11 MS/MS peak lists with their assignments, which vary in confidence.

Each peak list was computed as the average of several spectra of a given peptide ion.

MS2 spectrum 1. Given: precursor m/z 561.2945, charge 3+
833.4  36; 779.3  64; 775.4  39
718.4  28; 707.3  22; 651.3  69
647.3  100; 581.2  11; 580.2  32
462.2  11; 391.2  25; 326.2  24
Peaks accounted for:
y3 391.2
y4 462.2
y7 647.3
y8 718.4
y9 775.4
b7 580.2
b8++ 326.2
b10 779.3
b8 or y17++ 651.3
b7 iso1 581.2
Match: SPPVAGAAAGAGGAGAGALMK
Probability: 90%
Alternative assignments: none in contention
Chemical formula: C71H120N22O23S
Backbone bonds with an ion: 8 of 20

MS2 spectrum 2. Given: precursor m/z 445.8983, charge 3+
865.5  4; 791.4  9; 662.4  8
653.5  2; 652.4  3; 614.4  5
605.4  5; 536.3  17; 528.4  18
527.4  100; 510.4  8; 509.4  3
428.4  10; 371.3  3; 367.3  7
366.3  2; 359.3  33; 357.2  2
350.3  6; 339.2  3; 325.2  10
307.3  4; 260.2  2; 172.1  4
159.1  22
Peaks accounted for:
y3 359.3
y5 527.4
y6 614.4
b5 536.3
y5-H2O 509.4
y5-NH3 510.4
b7-H2O 791.4
W immonium 159.1
y5 iso1 528.4
Match: SVHPDWSPAAIR
Probability: 90%
Alternative assignments: none in contention
Chemical formula: C60H90N18O17
Backbone bonds with an ion: 4 of 11

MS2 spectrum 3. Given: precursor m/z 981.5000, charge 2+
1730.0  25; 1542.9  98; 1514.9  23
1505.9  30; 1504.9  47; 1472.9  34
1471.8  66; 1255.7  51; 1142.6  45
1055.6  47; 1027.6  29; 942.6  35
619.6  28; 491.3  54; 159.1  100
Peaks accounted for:
y4 491.3
y14 1504.9
b9 942.6
b10 1055.6
b11 1142.6
b12 1255.7
b14 1471.8
b15 1542.9
b12-H2O++ 619.6
a10 1027.6
a15 1514.9
W immonium 159.1
b14 iso1 1472.9
y14 iso1 1505.9
Match: RVSDGLAENLSLSEAWSK
Probability: 90%
Alternative assignments: none in contention
Chemical formula: C84H136N24O30
Backbone bonds with an ion: 7 of 17
Protein match: Photosystem II CP47 reaction center protein (psbB, P05641)
Residues: 287-304
Protein's organism: Zea mays

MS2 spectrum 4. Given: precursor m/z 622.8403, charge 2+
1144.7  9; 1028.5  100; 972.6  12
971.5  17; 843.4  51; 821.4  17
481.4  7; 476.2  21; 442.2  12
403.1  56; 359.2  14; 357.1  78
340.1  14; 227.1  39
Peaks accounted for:
y8 971.5
y9 1028.5
b4 403.1
y8 iso1 972.6
Match: TDGELLLDQLK
Probability: 90%
Alternative assignments: none in contention
Chemical formula: C54H93N13O20
Backbone bonds with an ion: 3 of 10

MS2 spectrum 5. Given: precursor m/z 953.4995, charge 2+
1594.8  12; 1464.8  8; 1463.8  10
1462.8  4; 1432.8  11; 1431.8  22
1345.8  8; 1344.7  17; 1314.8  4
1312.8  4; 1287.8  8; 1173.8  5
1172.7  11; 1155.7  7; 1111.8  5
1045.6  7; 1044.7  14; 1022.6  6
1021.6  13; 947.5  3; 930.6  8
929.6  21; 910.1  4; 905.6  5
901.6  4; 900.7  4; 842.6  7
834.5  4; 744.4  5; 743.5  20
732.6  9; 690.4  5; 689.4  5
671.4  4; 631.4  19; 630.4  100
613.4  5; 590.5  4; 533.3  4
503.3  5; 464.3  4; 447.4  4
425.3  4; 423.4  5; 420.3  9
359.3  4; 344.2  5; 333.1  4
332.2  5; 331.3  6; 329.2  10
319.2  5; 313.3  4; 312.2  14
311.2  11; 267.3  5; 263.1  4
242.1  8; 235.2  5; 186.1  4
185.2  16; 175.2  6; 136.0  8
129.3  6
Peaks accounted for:
y1 175.2
y3 319.2
y4 420.3
y5 533.3
y6 630.4
y7 743.5
y8 842.6
y9 929.6
y10 1044.7
y11 1172.7
y12 1287.8
y13 1344.7
y14 1431.8
y15 1594.8
b3 312.2
y6-NH3 613.4
y11-NH3 1155.7
a2 185.2
a4 447.4
a8 834.5
Y immonium 136.0
y6 iso1 631.4
y7 iso1 744.4
y9 iso1 930.6
y10 iso1 1045.6
y11 iso1 1173.8
y13 iso1 1345.8
y14 iso1 1432.8
Match: VLVYSGDQDSVIPLTGSR
Probability: 99%
Alternative assignments: none in contention
Chemical formula: C83H136N22O29
Backbone bonds with an ion: 14 of 17

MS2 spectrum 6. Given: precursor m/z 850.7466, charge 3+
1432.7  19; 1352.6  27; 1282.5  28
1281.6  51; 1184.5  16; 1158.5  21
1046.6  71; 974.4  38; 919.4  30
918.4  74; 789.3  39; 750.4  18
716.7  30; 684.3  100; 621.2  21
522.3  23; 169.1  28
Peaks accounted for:
y7 684.3
y9 918.4
y15 1432.7
y15++ 716.7
y21++ 1046.6
b11-NH3 1158.5
y9 iso1 919.4
Match: VM[Oxidation]IVDTSNEIGGDGDIPHPGIGNAR
Probability: 60%
Alternative assignments: none in contention

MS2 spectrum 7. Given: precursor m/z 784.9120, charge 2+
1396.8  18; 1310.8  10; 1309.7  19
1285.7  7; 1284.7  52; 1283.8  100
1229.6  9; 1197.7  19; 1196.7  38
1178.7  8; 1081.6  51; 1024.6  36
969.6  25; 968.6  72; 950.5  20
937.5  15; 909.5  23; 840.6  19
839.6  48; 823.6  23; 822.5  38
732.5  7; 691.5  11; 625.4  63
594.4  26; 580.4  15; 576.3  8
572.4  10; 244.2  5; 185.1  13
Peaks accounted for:
y5 625.4
y7 839.6
y8 968.6
y9 1081.6
y10 1196.7
y11 1283.8
y12 1396.8
b12 1309.7
y7-NH3 822.5
y8-H2O 950.5
y10-H2O 1178.7
y7-NH3 iso1 823.6
y7 iso1 840.6
y8 iso1 969.6
y10 iso1 1197.7
y11 iso1 1284.7
b12 iso1 1310.8
Match: TAISDIEVDHIDLK
Probability: 99%
Alternative assignments: none in contention
Chemical formula: C68H113N17O25
Backbone bonds with an ion: 8 of 13

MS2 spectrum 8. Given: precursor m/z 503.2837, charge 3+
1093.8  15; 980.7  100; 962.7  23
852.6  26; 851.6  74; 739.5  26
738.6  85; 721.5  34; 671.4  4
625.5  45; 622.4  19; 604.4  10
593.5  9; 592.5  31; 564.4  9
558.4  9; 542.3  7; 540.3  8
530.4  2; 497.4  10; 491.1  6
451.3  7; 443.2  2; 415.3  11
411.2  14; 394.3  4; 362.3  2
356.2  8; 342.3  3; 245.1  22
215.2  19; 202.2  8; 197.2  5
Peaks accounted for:
y5 625.5
y6 738.6
y7 851.6
y8 980.7
y8++ 491.1
y9 1093.8
b4 415.3
y3-NH3 342.3
y6-NH3 721.5
y8-H2O 962.7
precursor-H2O+++ 497.4
y6 iso1 739.5
y7 iso1 852.6
Match: VEDAIEILEHVLK
Probability: 90%
Alternative assignments: none in contention
Chemical formula: C68H114N16O22
Backbone bonds with an ion: 5 of 12

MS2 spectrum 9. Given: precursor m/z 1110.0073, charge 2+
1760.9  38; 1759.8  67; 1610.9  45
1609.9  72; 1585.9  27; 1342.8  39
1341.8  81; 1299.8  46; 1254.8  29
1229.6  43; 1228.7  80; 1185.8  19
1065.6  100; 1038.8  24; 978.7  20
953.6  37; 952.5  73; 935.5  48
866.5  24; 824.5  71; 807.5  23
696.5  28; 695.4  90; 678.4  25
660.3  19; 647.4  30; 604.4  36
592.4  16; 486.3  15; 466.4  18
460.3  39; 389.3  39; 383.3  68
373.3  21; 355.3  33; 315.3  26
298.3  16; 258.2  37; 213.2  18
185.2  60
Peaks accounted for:
y5 695.4
y6 824.5
y7 952.5
y8 1065.6
y9 1228.7
y10 1299.8
y13 1585.9
y15 1759.8
b5 460.3
y2-H2O 315.3
y5-NH3 678.4
y6-NH3 807.5
y7-NH3 935.5
y5 iso1 696.5
y7 iso1 953.6
y9 iso1 1229.6
y15 iso1 1760.9
Match: SAMGISSDGNAYLQESQFWK
Probability: 90%
Alternative assignments: none in contention
Chemical formula: C97H143N25O33S
Backbone bonds with an ion: 8 of 19

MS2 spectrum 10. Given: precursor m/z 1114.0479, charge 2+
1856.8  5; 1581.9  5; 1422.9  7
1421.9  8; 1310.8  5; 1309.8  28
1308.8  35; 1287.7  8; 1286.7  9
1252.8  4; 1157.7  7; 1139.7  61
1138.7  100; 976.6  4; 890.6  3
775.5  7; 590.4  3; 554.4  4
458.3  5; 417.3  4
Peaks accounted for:
y9 1138.7
y11 1308.8
y12 1421.9
y13 1581.9
y15 1856.8
b9 976.6
a5 458.3
y9 iso1 1139.7
y11 iso1 1309.8
y12 iso1 1422.9
Match: TAVVDC[Carbamidomethyl]C[Carbamidomethyl]IGIPVYFTDLQR
Probability: 90%
Alternative assignments: none in contention
Chemical formula: C98H155N25O30S2
Backbone bonds with an ion: 6 of 18

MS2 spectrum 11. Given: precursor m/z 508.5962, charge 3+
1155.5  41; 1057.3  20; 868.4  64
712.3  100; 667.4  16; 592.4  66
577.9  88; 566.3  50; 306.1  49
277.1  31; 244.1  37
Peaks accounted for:
y6 712.3
y9 1057.3
y10++ 577.9
Match: SPGKPSEEFAAYIK
Probability: 60%
Alternative assignments: none in contention

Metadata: Organism of origin: Zea mays. Fragmentation: HCD. MS2 resolution: low (0.5 m/z tolerance).